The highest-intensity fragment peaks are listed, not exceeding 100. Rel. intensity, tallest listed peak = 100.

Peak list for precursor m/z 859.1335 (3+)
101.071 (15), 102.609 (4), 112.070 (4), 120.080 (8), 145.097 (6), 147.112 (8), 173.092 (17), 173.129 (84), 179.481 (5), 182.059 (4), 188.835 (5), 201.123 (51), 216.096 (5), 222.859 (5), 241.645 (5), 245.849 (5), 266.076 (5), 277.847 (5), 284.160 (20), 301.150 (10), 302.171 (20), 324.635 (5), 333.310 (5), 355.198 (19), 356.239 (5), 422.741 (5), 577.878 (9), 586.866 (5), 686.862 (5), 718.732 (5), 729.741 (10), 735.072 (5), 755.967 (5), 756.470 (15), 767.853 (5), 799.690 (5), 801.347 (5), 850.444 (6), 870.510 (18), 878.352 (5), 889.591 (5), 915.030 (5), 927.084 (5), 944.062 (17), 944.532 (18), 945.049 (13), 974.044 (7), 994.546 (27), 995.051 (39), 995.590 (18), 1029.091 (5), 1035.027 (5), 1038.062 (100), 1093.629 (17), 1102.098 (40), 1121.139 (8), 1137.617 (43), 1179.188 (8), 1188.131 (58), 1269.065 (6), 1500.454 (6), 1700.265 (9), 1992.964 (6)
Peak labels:
147.112 y_1 +K
577.878 y_9²⁺
755.967 y_12²⁺ +LQD
994.546 y_16²⁺
1038.062 y_17²⁺ +S
1102.098 y_18²⁺ +Q
1137.617 y_19²⁺ +A
1188.131 y_20²⁺ +T
201.123 b_2 +SI
302.171 b_3 +T
284.160 b_3-H2O
355.198 b_4-H2O
173.129 a_2
145.097 internal TA-CO
173.092 internal TA
216.096 internal QS
301.150 internal TAQ
101.071 immonium Q
120.080 immonium F
995.051 y_16²⁺ 13C
Assignment: SITAQSTFNDLQDLREQILRVK [0.90]
Molecular formula: C111H187N33O37
Intensity explained: 65%
Backbone bonds with an ion: 8 of 21
Residues whose order the peaks leave open: S1-I2, T7-D10, L11-D13, L14-V21

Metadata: Species of origin: Homo sapiens. Ions fragmented via HCD.